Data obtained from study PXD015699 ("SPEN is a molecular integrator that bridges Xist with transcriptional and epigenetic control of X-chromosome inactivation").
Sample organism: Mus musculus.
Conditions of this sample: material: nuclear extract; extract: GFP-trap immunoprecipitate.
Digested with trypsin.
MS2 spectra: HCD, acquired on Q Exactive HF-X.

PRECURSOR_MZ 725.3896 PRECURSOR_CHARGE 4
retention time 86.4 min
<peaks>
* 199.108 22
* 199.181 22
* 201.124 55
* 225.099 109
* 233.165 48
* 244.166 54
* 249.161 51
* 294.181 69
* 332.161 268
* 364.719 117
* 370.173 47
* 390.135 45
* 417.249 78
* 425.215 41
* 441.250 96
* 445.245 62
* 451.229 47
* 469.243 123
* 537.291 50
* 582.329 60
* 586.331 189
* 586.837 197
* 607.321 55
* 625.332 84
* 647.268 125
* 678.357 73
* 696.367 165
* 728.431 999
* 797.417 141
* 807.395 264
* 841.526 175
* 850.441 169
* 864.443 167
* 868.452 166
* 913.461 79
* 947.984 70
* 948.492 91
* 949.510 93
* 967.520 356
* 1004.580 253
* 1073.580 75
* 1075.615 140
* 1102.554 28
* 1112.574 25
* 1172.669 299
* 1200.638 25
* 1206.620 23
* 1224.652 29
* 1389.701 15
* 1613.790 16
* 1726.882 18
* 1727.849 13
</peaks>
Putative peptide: HSLSSLATAVKEMEEIPAYLPNGTVLK
Confidence: 99%
Modifications: none | Chemical formula: C129H212N32O41S | Explained intensity: 76% | Bond coverage: 14 of 26 | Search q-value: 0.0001 | From protein: Lysine-specific demethylase 5B (Kdm5b, Q80Y84) | Residues: 985-1011 | Species: Mus musculus
Annotation:
<peaks>
* 199.108 22 [none]
* 199.181 22 [none]
* 201.124 55 [internal-SL]
* 225.099 109 [b2]
* 233.165 48 [none]
* 244.166 54 [none]
* 249.161 51 [none]
* 294.181 69 [none]
* 332.161 268 [internal-PAY]
* 364.719 117 [y7^2+]
* 370.173 47 [internal-PNGT]
* 390.135 45 [internal-EME]
* 417.249 78 [none]
* 425.215 41 [b4]
* 441.250 96 [none]
* 445.245 62 [internal-IPAY]
* 451.229 47 [none]
* 469.243 123 [internal-PNGTV]
* 537.291 50 [none]
* 582.329 60 [internal-PNGTVL]
* 586.331 189 [none]
* 586.837 197 [y11^2+]
* 607.321 55 [b6-H2O]
* 625.332 84 [b6]
* 647.268 125 [none]
* 678.357 73 [b13^2+]
* 696.367 165 [b7]
* 728.431 999 [y7]
* 797.417 141 [b8]
* 807.395 264 [b15^2+]
* 841.526 175 [none]
* 850.441 169 [b9-H2O]
* 864.443 167 [none]
* 868.452 166 [b9]
* 913.461 79 [none]
* 947.984 70 [b18^2+]
* 948.492 91 [b18^2+ M+1]
* 949.510 93 [b10-H2O]
* 967.520 356 [b10]
* 1004.580 253 [y9]
* 1073.580 75 [none]
* 1075.615 140 [y10]
* 1102.554 28 [none]
* 1112.574 25 [none]
* 1172.669 299 [y11]
* 1200.638 25 [none]
* 1206.620 23 [none]
* 1224.652 29 [b12]
* 1389.701 15 [none]
* 1613.790 16 [b15]
* 1726.882 18 [b16]
* 1727.849 13 [none]
</peaks>